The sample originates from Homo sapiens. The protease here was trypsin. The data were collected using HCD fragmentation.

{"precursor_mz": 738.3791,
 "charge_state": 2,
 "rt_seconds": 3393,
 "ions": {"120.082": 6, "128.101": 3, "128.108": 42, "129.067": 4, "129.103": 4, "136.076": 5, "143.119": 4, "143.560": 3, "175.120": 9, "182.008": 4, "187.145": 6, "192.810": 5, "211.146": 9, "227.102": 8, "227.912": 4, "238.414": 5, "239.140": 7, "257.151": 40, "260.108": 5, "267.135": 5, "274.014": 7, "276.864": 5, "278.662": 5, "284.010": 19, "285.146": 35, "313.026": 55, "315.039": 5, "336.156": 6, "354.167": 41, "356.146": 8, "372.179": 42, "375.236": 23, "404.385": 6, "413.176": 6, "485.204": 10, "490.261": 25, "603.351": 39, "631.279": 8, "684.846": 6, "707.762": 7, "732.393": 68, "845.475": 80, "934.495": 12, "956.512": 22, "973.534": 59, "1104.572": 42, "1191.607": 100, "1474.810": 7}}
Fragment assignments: 128.108: a1; 175.120: y1; 257.151: a2; 260.108: internal MQ; 267.135: b2-H2O; 285.146: b2; 354.167: b3-H2O; 372.179: b3; 375.236: y3; 485.204: b4-H2O; 490.261: y4; 603.351: y5; 631.279: b5; 732.393: y6; 845.475: y7; 956.512: y8-NH3; 973.534: y8; 1104.572: y9; 1191.607: y10
Sequence: (+42.01)-LESMQLELDSLR
How sure: confident
Other candidates: none in contention
Modified residues: acetylation on the N-terminus | Chemical formula: C62H106N16O23S | Calculated mass: 1474.7337 Da | Error: +6.7 ppm | Explained intensity: 75% | Bond coverage: 9 of 11 | Protein's organism: Homo sapiens | Precursor neutral mass: 1474.744 Da